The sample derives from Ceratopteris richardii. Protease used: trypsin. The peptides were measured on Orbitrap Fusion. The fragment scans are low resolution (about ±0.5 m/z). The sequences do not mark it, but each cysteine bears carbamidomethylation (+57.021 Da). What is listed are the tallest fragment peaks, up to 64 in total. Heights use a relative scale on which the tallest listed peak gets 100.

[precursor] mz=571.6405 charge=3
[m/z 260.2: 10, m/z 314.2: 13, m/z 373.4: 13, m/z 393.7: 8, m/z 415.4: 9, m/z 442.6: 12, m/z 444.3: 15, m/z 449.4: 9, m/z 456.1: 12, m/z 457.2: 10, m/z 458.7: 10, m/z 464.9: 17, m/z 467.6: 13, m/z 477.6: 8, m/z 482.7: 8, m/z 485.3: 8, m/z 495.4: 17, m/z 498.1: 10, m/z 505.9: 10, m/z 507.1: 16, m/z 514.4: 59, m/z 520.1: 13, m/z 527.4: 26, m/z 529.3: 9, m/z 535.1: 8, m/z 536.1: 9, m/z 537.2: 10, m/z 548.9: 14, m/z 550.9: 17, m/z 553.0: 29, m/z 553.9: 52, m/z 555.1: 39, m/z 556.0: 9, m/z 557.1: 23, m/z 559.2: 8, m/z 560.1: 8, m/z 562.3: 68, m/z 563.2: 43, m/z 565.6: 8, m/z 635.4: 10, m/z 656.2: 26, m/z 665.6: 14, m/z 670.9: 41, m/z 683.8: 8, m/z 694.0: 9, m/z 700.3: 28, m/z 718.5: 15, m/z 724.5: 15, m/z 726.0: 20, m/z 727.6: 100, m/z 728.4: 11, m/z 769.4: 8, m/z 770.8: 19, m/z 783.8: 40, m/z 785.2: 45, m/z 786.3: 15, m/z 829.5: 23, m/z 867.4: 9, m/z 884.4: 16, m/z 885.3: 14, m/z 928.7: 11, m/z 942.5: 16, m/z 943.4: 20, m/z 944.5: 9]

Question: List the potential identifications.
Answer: LNVEEAEVEQQAILK
Est. probability: 99%

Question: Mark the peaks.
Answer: 260.2 [y(2)], 415.4 [y(7)++], 442.6 [b(8)++], 444.3 [y(4)], 456.1 [b(4)], 464.9 [y(8)++], 507.1 [b(9)++], 529.3 [y(9)++], 562.3 [b(10)-H2O++], 565.6 [precursor-H2O+++], 635.4 [b(11)++], 656.2 [b(6)], 670.9 [b(12)++], 694.0 [y(12)++], 700.3 [y(6)], 727.6 [b(13)++], 783.8 [b(14)++], 785.2 [b(7)], 786.3 [b(7) isotope], 829.5 [y(7)], 884.4 [b(8)]

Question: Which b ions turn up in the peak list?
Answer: b4, b6, b7, b8, b9, b11, b12, b13 and b14.